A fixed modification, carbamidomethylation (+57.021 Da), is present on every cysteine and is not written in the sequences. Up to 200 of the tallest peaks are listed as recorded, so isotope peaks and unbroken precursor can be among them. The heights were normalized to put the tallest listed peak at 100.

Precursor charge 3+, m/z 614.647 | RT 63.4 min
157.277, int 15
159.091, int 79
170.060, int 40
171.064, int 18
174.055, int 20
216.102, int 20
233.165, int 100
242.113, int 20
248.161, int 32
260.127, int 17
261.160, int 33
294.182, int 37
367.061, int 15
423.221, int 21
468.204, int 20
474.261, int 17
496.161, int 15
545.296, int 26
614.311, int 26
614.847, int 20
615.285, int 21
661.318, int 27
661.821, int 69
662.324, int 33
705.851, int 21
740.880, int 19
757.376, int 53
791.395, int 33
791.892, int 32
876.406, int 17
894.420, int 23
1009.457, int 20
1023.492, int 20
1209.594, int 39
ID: IFTASISVEHPDAPETK
Chance of being right: 99%
Runners-up: none
Mods: none
Elemental formula: C82H128N20O28
Bond coverage: 10 of 16
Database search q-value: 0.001
Stretches of unproven order: I1-F2, A4-S5, S7-V8, P11-D12, P14-E15, T16-K17
Identified fragments: a2 at 233.165, y12++ at 661.821, y7 at 757.376, y11 at 1209.594, y15++ at 791.395, y12++ M+1 at 662.324, b2 at 261.160, y2 at 248.161, y15++ M+1 at 791.892, y5 at 545.296, y8 at 894.420, y9 at 1023.492, int TAS-H2O at 242.113, y14++ at 740.880, y8-H2O at 876.406, y4 at 474.261, int TAS at 260.127

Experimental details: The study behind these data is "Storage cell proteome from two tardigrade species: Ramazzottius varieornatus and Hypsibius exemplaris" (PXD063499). Species in the dataset: Ramazzottius varieornatus and Hypsibius exemplaris. Sample conditions: material: storage cells; treatment: starved 48 h. The digest was prepared with trypsin. MS/MS on Orbitrap Exploris 480, fragmentation by HCD.